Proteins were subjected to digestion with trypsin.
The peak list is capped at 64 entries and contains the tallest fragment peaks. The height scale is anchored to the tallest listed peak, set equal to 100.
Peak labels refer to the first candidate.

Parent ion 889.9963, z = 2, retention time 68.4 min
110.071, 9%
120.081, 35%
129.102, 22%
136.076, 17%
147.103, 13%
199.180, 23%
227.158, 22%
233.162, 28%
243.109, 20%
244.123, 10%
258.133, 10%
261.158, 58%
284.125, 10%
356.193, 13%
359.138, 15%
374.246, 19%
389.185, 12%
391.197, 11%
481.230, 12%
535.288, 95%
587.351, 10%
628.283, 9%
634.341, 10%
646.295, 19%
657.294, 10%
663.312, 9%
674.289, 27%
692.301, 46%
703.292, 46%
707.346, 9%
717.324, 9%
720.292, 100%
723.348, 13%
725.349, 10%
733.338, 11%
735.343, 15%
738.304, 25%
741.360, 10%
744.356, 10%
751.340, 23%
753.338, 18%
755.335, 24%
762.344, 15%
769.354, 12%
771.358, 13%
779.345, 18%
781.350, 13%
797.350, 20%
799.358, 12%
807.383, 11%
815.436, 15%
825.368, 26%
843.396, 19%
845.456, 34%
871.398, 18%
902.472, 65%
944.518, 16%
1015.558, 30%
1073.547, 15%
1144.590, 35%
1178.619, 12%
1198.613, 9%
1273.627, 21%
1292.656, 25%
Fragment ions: 535.288: y_4; 845.456: y_7 +PNV; 902.472: y_8 +G; 1015.558: y_9 +L; 1178.619: y_10 +Y; 1292.656: y_11 +N; 261.158: b_2 +FL; 374.246: b_3 +L; 129.102: y_1-H2O; 233.162: a_2; 389.185: int PYQ; 391.197: int LNY; 120.081: Imm-F; 136.076: Imm-Y
What it could be:
* FLLLNYLGPNVPYQK, 99%
Elemental formula: C87H131N19O21 | Matched intensity: 34%